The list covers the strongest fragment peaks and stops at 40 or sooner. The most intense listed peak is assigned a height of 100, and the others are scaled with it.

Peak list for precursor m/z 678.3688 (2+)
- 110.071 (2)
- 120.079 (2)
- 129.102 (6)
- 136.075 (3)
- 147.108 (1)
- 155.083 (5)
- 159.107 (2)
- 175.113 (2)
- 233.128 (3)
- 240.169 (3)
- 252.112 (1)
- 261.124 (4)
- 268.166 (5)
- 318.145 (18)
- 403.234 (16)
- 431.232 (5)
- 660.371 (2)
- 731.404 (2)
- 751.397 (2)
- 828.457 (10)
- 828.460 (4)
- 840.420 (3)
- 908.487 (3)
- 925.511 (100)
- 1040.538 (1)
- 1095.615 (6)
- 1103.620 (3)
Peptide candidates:
* YPGIPPASVGIER (very high, 99%)
Calculated mass: 1354.7245 Da | Bonds covered: 6 of 12 | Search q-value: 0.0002 | Measured neutral mass: 1354.723 Da | Residues the ladder does not order: Y1-P2, S8-R13
Fragment matches:
Y immonium	136.075
int. PG	155.083
a2	233.128
b2	261.124
int. PGI	268.166
b3	318.145
a4	403.234
b4	431.232
y6	660.371
y7	731.404
y8	828.457
y9-NH3	908.487
y9	925.511
y11	1095.615

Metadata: Digestion protease: trypsin.